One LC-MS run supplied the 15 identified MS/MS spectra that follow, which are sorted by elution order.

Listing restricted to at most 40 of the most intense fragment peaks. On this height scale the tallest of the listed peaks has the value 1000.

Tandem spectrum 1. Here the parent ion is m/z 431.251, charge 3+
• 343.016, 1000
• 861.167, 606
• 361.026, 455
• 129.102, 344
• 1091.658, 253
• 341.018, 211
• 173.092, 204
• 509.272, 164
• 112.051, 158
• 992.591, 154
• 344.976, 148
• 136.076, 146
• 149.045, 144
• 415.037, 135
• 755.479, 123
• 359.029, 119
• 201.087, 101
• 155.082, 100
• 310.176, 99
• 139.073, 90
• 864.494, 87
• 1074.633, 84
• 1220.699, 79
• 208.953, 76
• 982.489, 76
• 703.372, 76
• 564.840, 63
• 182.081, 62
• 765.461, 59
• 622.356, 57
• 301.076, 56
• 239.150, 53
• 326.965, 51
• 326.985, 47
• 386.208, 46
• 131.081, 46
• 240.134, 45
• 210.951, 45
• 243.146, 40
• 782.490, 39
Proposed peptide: AEVKNKLAQKY - 0.99
Monoisotopic mass: 1290.7296 Da | Explained intensity: 26% | Species: Homo sapiens | Neutral mass: 1290.731 Da | Order taken from the database: N5-K6, A8-Q9
Annotated peaks:
y1+: 182.081
y2+: 310.176
y4+: 509.272
y5+: 622.356
y7+: 864.494
y8+: 992.591
y9+: 1091.658
y10+: 1220.699
b2+: 201.087
y9-NH3+: 1074.633
b7-H2O+: 765.461
a2+: 173.092
Imm-Y: 136.076

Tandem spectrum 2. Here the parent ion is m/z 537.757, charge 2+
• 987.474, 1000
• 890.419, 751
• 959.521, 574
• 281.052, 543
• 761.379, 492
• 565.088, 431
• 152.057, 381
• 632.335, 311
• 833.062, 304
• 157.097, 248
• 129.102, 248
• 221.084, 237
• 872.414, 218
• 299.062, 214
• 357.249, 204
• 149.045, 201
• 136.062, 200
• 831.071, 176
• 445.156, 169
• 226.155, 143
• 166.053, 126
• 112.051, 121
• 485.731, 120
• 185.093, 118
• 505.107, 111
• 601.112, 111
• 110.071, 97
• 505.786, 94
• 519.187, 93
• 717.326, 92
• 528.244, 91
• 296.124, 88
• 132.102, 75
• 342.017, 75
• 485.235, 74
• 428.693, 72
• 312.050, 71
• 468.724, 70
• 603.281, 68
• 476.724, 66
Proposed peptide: SPEEERQSL - 0.99
Monoisotopic mass: 1073.4989 Da | Explained intensity: 40% | Species: Homo sapiens | Neutral mass: 1073.499 Da | Order taken from the database: E5-Q7
Annotated peaks:
y1+: 132.102
y5+: 632.335
y6+: 761.379
y7+: 890.419
y8+: 987.474
b2+: 185.093
b7++: 428.693
y7-H2O+: 872.414
y8-H2O++: 485.235
y8-NH3++: 485.731
b3-H2O+: 296.124
a2+: 157.097

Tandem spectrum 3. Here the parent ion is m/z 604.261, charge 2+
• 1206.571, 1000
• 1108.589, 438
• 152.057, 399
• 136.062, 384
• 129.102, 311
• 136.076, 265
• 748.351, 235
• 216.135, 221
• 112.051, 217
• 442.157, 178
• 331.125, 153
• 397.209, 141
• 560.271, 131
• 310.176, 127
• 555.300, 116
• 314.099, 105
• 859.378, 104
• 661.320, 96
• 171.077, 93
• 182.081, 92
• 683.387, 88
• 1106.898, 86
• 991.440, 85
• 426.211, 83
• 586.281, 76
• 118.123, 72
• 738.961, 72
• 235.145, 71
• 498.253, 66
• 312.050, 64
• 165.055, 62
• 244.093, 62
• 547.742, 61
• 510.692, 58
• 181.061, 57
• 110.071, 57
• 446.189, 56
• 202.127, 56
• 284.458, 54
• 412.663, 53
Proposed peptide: ESDQSTYSKY - 0.99
Monoisotopic mass: 1206.5041 Da | Explained intensity: 28% | Species: Homo sapiens | Neutral mass: 1206.507 Da | Order taken from the database: E1-S2, D3-Q4
Annotated peaks:
y1+: 182.081
y2+: 310.176
y3+: 397.209
y4+: 560.271
y5+: 661.320
y6+: 748.351
y8+: 991.440
y7-NH3+: 859.378
b3-H2O+: 314.099
b4-H2O+: 442.157
int. SDQ: 331.125
Imm-Y: 136.076

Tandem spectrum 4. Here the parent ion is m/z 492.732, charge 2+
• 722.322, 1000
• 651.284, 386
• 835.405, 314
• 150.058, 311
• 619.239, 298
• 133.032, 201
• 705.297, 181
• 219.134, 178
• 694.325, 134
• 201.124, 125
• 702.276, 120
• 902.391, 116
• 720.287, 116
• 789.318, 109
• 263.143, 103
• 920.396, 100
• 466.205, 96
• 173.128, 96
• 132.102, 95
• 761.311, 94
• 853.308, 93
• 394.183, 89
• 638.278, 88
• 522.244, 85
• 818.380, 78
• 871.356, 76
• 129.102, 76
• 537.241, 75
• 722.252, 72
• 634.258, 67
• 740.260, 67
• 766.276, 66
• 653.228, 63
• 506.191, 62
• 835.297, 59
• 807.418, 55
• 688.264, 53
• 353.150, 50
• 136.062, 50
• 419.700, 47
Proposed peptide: NAAHQEALM - 0.99
Monoisotopic mass: 983.4495 Da | Explained intensity: 52% | Species: Homo sapiens | Neutral mass: 983.449 Da | Order taken from the database: N1-H4
Annotated peaks:
y1+: 150.058
y2+: 263.143
b4+: 394.183
b5+: 522.244
b6+: 651.284
b7+: 722.322
b8+: 835.405
b6-NH3+: 634.258
b7-NH3+: 705.297
b7-NH3++: 353.150
b8-NH3+: 818.380
a7+: 694.325
int. AHQE: 466.205

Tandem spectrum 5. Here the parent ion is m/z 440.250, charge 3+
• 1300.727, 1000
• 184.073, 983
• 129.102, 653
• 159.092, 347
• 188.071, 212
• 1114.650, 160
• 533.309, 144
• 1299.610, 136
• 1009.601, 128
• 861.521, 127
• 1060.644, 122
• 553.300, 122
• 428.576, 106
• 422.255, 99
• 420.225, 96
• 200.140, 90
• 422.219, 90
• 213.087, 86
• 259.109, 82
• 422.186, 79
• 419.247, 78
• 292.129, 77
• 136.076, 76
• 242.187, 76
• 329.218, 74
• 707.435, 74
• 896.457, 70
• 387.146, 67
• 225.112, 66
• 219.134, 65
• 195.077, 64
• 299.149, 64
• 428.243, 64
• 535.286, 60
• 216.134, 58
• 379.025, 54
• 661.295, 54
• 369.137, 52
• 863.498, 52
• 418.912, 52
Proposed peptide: EEAKLSKIKSW - 0.99
Monoisotopic mass: 1317.7293 Da | Explained intensity: 24% | Species: Homo sapiens | Neutral mass: 1317.728 Da | Order taken from the database: A3-K4, L5-K7
Annotated peaks:
y2+: 292.129
y3+: 420.225
y4+: 533.309
y7+: 861.521
y9+: 1060.644
b10+: 1114.650
y7-H2O++: 422.255
b5-H2O+: 553.300
b9-H2O+: 1009.601
int. KLS: 329.218
Imm-W: 159.092

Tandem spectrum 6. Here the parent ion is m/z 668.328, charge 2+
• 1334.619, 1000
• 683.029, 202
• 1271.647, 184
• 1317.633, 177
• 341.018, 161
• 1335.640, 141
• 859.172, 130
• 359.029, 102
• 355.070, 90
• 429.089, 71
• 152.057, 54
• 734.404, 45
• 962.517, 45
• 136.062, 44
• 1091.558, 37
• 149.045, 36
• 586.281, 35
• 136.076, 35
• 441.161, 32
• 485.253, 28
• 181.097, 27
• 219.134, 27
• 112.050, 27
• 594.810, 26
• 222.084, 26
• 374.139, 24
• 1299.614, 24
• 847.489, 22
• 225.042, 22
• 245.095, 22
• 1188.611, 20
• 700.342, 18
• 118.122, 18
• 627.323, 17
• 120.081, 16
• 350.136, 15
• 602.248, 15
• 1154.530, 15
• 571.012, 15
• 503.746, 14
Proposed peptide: M[Oxidation]PEDITKGTQSL - 0.90
Monoisotopic mass: 1334.6388 Da | Explained intensity: 15% | Species: Homo sapiens | Neutral mass: 1334.641 Da | Order taken from the database: T6-Q10, S11-L12
Annotated peaks:
y2+: 219.134
y7+: 734.404
y8+: 847.489
y9+: 962.517
y10+: 1091.558
y11+: 1188.611
y11++: 594.810
b2+: 245.095
b3+: 374.139
b5+: 602.248
b2-CH4SO+: 181.097
prec+: 1335.640

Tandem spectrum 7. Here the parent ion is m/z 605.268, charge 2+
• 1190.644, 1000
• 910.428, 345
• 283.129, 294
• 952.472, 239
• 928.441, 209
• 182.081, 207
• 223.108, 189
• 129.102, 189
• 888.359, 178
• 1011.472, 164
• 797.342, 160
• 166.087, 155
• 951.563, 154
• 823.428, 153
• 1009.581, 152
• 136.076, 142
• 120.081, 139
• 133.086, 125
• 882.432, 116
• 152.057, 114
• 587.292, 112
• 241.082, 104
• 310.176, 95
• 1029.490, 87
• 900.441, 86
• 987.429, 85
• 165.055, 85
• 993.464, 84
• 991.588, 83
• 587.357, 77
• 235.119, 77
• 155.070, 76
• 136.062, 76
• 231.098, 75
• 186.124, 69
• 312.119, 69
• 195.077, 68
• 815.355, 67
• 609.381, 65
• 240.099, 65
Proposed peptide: NEKEEEEVGF - 0.90
Monoisotopic mass: 1208.5197 Da | Explained intensity: 12% | Species: Homo sapiens | Neutral mass: 1208.521 Da | Order taken from the database: N1-E7
Annotated peaks:
y1+: 166.087
y2+: 223.108
b7+: 888.359
b8+: 987.429
Imm-F: 120.081
Probably mixed in: EEEGDRVITY, charge 2, m/z 605.78; its peaks: y1+ 182.081, y2+ 283.129, b7+ 815.355, y7+ 823.428, b8+ 928.441, y8+ 952.472, b9+ 1029.490

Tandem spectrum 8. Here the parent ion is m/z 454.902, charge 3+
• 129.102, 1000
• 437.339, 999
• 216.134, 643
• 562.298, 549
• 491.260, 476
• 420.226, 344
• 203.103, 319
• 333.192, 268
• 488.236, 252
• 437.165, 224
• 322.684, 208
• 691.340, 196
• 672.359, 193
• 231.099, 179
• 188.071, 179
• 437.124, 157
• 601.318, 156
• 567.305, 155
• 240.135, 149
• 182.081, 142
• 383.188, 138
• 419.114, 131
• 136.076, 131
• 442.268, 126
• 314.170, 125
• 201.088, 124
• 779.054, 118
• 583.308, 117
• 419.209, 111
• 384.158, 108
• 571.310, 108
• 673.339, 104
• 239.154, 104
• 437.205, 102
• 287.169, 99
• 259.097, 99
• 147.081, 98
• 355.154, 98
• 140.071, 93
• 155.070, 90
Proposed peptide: TEKELAEAASKW - 0.99
Monoisotopic mass: 1361.6827 Da | Explained intensity: 39% | Species: Homo sapiens | Neutral mass: 1361.684 Da | Order taken from the database: T1-E2, K3-E4, K11-W12
Annotated peaks:
y2+: 333.192
y3+: 420.226
y4+: 491.260
y5+: 562.298
y6+: 691.340
b2+: 231.099
b4+: 488.236
b5+: 601.318
b6+: 672.359
y6-H2O+: 673.339
b5-H2O+: 583.308
a2+: 203.103
int. ASK: 287.169
int. ELA: 314.170
int. KELA: 442.268

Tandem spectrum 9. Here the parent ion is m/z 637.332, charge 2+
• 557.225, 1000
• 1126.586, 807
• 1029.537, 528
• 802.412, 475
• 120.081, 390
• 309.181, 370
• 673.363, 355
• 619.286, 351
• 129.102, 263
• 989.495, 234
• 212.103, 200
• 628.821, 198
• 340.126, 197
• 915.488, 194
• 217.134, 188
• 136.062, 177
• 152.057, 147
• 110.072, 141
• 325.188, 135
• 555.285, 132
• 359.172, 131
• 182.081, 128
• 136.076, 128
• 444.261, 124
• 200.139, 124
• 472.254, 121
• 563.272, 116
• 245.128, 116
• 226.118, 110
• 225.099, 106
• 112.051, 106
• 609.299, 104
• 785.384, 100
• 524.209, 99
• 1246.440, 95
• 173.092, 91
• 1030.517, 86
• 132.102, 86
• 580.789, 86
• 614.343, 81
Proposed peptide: FPNIEGQNNKL - 0.99
Monoisotopic mass: 1272.6463 Da | Explained intensity: 51% | Species: Homo sapiens | Neutral mass: 1272.649 Da | Order taken from the database: G6-K10
Annotated peaks:
y1+: 132.102
y6+: 673.363
y7+: 802.412
y8+: 915.488
y9+: 1029.537
y10+: 1126.586
b2+: 245.128
b3+: 359.172
b4+: 472.254
y7-NH3+: 785.384
y10-NH3++: 555.285
b10-NH3++: 563.272
a2+: 217.134
a4+: 444.261
prec-NH3++: 628.821
int. PN: 212.103
int. PNI: 325.188
Imm-F: 120.081

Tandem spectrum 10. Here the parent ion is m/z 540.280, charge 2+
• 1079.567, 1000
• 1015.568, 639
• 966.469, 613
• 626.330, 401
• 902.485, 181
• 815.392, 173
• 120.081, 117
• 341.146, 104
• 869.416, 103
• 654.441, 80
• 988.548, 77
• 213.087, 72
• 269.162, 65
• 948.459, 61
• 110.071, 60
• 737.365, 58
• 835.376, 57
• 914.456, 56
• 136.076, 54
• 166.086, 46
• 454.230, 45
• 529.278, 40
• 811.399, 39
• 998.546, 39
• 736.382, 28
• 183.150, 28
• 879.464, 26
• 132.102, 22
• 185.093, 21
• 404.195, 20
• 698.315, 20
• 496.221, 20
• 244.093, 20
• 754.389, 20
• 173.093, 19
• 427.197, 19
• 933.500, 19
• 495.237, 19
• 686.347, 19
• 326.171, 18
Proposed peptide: LPDQPPYHL - 0.99
Monoisotopic mass: 1078.5447 Da | Explained intensity: 39% | Species: Homo sapiens | Neutral mass: 1078.545 Da | Order taken from the database: P6-Y7
Annotated peaks:
y1+: 132.102
y2+: 269.162
y4+: 529.278
y5+: 626.330
y6+: 754.389
y7+: 869.416
y8+: 966.469
b3+: 326.171
b4+: 454.230
b7+: 811.399
b8+: 948.459
y6-NH3+: 737.365
a2+: 183.150
int. PDQ: 341.146
int. PPYH: 495.237
int. PDQPPY: 698.315
Imm-H: 110.071
Imm-Y: 136.076

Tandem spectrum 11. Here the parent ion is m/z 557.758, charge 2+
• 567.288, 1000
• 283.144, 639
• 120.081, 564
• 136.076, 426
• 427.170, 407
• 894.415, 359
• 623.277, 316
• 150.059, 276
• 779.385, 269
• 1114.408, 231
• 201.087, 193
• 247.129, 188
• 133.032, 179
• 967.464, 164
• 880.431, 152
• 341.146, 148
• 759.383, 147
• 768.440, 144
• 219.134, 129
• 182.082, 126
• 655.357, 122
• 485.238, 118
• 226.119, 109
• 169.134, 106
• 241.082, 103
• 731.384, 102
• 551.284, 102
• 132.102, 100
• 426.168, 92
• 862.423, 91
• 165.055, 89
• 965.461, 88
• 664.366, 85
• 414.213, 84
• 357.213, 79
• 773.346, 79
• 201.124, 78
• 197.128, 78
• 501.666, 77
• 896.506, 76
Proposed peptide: IPQDPIDDAM - 0.90
Monoisotopic mass: 1113.5012 Da | Explained intensity: 15% | Species: Homo sapiens | Neutral mass: 1113.501 Da | Order taken from the database: I1-P5
Annotated peaks:
y1+: 150.059
b5+: 551.284
b6+: 664.366
b7+: 779.385
b8+: 894.415
b9+: 965.461

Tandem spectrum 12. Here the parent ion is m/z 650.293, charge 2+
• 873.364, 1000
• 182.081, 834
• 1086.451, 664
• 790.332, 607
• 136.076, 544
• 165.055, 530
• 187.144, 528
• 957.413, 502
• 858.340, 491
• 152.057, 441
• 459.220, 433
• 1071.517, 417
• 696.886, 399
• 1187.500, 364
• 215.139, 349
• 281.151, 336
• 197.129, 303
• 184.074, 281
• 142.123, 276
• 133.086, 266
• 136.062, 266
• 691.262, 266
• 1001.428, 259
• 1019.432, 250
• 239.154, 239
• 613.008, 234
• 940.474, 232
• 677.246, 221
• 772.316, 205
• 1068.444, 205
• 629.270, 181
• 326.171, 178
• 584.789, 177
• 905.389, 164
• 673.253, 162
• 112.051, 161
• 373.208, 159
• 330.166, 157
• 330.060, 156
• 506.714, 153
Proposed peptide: LTDMDDVTQVY - 0.99
Monoisotopic mass: 1298.5700 Da | Explained intensity: 43% | Species: Homo sapiens | Neutral mass: 1298.571 Da | Order taken from the database: L1-T2, M4-D6, T8-Q9
Annotated peaks:
y1+: 182.081
y2+: 281.151
b2+: 215.139
b3+: 330.166
b6+: 691.262
b7+: 790.332
b9+: 1019.432
b2-H2O+: 197.129
b6-H2O+: 673.253
b7-H2O+: 772.316
b8-H2O+: 873.364
b9-H2O+: 1001.428
a2+: 187.144
Imm-Y: 136.076
Probably mixed in: LTEVDNYHFY, charge 2, m/z 650.80; its peaks: y4+ 629.270, y6+ 858.340, y7+ 957.413, y8+ 1086.451, y9+ 1187.500

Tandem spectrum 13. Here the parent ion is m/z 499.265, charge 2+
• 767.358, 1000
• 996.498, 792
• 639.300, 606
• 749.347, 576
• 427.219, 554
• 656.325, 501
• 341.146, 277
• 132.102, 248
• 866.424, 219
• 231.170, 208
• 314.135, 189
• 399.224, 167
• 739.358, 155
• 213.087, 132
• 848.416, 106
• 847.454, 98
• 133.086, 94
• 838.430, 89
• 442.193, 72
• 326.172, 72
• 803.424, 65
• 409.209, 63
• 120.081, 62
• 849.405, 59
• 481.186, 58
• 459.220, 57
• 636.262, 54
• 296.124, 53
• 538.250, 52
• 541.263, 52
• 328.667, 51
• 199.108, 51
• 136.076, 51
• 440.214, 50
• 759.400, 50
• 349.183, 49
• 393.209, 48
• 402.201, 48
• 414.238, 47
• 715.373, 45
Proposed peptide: TPDLPDQVL - 0.99
Monoisotopic mass: 996.5128 Da | Explained intensity: 68% | Species: Homo sapiens | Neutral mass: 996.515 Da | Order taken from the database: T1-P2, P5-D6
Annotated peaks:
y1+: 132.102
y2+: 231.170
b2+: 199.108
b3+: 314.135
b4+: 427.219
b6+: 639.300
b7+: 767.358
b8+: 866.424
b3-H2O+: 296.124
b4-H2O+: 409.209
b7-H2O+: 749.347
b8-H2O+: 848.416
b8-NH3+: 849.405
a4+: 399.224
a7+: 739.358
a8+: 838.430
int. PD: 213.087
int. PDL: 326.172
int. PDQ: 341.146
int. PDQV: 440.214
int. PDLPD: 538.250

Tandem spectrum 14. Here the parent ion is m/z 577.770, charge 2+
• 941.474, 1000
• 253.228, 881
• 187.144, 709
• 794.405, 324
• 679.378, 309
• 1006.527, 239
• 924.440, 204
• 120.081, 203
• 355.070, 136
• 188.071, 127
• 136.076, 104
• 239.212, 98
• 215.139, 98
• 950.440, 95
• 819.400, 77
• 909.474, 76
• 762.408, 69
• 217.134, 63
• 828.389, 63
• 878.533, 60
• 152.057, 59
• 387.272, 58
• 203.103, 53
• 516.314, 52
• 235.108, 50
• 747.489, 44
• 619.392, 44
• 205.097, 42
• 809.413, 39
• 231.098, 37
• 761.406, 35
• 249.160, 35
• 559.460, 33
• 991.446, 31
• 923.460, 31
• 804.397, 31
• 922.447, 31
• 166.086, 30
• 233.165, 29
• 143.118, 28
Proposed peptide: TEDGRLFMW - 0.90
Monoisotopic mass: 1153.5226 Da | Explained intensity: 14% | Species: Homo sapiens | Neutral mass: 1153.525 Da | Order taken from the database: T1-E2, G4-F7
Annotated peaks:
y1+: 205.097
y6+: 809.413
y7+: 924.440
b2+: 231.098
b7+: 819.400
b8+: 950.440
a2+: 203.103
a8+: 922.447
Imm-F: 120.081

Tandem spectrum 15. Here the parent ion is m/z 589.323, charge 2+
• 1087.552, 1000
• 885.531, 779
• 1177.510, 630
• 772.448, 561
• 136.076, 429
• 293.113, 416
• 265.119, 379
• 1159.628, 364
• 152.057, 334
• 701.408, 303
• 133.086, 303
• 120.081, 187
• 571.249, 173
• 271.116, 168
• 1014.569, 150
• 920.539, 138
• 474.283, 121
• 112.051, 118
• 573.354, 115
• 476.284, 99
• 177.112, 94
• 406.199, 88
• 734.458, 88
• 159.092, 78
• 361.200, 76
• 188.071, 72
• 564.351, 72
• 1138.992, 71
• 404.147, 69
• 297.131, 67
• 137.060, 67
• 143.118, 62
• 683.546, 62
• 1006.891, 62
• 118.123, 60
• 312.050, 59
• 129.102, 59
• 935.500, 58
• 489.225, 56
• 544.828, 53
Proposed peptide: YELAQVLRW - 0.99
Monoisotopic mass: 1176.6291 Da | Explained intensity: 43% | Species: Homo sapiens | Neutral mass: 1176.631 Da | Order taken from the database: R8-W9
Annotated peaks:
y2+: 361.200
y3+: 474.283
y4+: 573.354
y5+: 701.408
y6+: 772.448
y7+: 885.531
y8+: 1014.569
b2+: 293.113
b3+: 406.199
a2+: 265.119
Imm-Y: 136.076
Imm-W: 159.092

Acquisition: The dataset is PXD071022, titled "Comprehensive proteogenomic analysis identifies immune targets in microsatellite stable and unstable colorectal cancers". Organism of origin: Homo sapiens. The sample: material: primary tumor tissue (rectum); clinical group: rectum adenocarcinoma; extract: HLA class I peptides (W6/32 immunoprecipitation). Protease treatment was omitted before the peptides were measured. Spectra were acquired on Orbitrap Ascend.